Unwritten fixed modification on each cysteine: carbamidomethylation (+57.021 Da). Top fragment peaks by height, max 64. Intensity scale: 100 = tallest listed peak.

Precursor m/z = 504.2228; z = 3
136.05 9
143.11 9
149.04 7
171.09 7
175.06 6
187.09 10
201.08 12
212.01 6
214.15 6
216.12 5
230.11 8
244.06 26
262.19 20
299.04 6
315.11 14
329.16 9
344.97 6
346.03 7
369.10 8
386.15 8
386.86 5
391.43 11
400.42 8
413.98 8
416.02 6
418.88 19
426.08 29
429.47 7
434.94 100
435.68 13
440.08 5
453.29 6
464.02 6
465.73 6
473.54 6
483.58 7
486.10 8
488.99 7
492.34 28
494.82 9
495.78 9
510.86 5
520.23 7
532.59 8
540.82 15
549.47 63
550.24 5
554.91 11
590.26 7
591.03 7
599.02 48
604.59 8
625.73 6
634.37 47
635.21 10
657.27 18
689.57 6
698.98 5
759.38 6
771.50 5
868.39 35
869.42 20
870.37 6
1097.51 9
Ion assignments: no assignments
Best candidate: no reliable match
Observed mass: 1509.647 Da

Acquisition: The enzyme used for digestion was trypsin. Instrument: Orbitrap Fusion (fragmentation by HCD). Fragments were measured at unit resolution, so match them within 0.5 m/z.